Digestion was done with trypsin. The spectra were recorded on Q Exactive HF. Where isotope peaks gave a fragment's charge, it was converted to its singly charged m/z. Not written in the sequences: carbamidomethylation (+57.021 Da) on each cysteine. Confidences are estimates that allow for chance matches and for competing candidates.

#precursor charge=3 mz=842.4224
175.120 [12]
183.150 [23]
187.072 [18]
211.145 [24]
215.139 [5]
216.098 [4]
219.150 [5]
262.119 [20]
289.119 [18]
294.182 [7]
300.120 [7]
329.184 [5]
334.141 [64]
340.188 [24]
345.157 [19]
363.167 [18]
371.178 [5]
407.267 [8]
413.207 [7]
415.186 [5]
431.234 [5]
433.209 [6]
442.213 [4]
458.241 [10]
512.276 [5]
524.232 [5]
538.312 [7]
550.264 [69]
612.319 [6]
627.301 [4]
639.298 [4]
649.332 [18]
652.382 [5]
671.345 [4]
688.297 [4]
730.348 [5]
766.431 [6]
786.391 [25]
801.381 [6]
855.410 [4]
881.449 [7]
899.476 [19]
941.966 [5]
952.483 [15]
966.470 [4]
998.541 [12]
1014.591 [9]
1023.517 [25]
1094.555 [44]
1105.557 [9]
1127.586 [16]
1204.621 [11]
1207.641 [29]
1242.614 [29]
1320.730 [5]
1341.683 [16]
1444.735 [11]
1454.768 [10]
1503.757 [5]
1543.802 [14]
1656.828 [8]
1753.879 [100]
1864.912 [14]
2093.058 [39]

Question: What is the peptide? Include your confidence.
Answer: DAFVPLEPSDLVDEVLHVPYDR (confidence 99%)

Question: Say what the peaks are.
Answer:
  1753.879 y15
  550.264 y4
  334.141 b3
  2093.058 y18
  1242.614 y10
  786.391 y6
  340.188 int PLE
  211.145 int PL
  183.150 int PL-CO
  899.476 y7
  187.072 b2
  649.332 y5
  1127.586 y9
  1341.683 y11
  1864.912 y16-H2O
  175.120 y1
  998.541 y8
  1454.768 y12
  1656.828 y14
  413.207 int PSDL
  300.120 int PSD
  433.209 b4
  941.966 y16 2+
  512.276 int PSDLV
  671.345 y11 2+
  627.301 int PSDLVD
  639.298 int PLEPSD

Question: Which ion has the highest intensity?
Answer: m/z 1753.879 is assigned as y15, that is, the last 15 residues (PSDLVDEVLHVPYDR), charge 1+.

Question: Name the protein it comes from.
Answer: PRC-barrel domain protein (SRIMR7_35885, A0ABY3ZB54), residues 51 to 72.